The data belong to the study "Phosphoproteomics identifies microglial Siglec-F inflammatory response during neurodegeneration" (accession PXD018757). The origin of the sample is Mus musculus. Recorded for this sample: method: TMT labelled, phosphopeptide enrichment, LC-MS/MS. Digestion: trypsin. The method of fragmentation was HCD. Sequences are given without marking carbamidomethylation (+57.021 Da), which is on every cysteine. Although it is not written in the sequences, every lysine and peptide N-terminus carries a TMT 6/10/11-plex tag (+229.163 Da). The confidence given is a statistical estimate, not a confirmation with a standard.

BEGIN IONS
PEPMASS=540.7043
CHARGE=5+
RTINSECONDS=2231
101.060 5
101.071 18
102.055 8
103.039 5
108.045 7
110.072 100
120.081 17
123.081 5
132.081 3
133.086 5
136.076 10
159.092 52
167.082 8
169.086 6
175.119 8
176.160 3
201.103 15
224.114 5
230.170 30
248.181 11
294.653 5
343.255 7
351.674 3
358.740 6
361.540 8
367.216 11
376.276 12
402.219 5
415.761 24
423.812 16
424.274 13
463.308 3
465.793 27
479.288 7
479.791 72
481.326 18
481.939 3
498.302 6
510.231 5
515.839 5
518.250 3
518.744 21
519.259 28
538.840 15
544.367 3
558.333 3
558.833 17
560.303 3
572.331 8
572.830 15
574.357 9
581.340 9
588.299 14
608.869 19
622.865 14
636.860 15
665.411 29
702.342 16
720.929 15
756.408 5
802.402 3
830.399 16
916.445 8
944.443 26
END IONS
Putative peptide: EKNQWQLS[Phospho]ADDLKK (firm)
Theoretical neutral mass: 2698.4867 Da
Precursor error: -0.6 ppm
Protein: 2',3'-cyclic-nucleotide 3'-phosphodiesterase (Cnp, P16330)
Position in protein: 162-175
Measured neutral mass: 2698.485 Da
Stretches of unproven order: E1-K2, L7-S8, L12-K13
Peak assignments: immonium Q at 101.071; immonium E at 102.055; immonium W at 159.092; whole tag at 230.170; b(2)++ at 358.740; y(1)+ at 376.276; b(3)++ at 415.761; y(3)++ at 423.812; b(4)++ at 479.791; y(4)++ at 481.326; y(5)++ at 538.840; b(5)++ at 572.830; y(6)++ at 574.357; y(7)-H3PO4++ at 608.869; b(6)++ at 636.860; y(8)-H3PO4++ at 665.411